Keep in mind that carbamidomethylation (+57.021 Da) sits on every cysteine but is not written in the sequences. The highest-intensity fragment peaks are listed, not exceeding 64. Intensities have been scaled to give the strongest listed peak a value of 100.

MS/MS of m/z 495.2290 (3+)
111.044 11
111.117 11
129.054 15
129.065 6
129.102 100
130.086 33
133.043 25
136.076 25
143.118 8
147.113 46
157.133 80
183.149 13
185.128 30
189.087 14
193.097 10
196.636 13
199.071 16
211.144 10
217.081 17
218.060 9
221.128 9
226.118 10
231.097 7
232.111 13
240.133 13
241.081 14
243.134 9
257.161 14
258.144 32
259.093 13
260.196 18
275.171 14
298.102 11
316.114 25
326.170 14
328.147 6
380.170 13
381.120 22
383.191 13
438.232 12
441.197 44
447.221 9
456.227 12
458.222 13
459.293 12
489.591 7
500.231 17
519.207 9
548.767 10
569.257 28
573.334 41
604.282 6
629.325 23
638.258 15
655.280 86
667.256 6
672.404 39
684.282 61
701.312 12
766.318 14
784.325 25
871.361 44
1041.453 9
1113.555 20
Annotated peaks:
147.113: y1
275.171: y2
438.232: y3
655.280: y5
328.147: y5++
784.325: y6
871.361: y7
1041.453: y9
185.128: b2
500.231: b5
129.102: y1-H2O
130.086: y1-NH3
257.161: y2-H2O
258.144: y2-NH3
638.258: y5-NH3
766.318: y6-H2O
157.133: a2
298.102: int(EEG-H2O)
316.114: int(EEG)
381.120: int(CGY)
133.043: imm C(cam)
136.076: imm Y
Proposed sequence: ALEEGLSECGYQK
Estimated probability: 0.99
Competing matches: none
Modifications: only the fixed ones
Calculated mass: 1482.6661 Da
Protein match: alanine--glyoxylate transaminase (SMACR_02504, A0A8S8ZFM6)
Taxon: Sordaria macrospora
Measured neutral mass: 1482.665 Da

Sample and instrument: Sample source (organism): Sordaria macrospora. Protease for the digest: trypsin.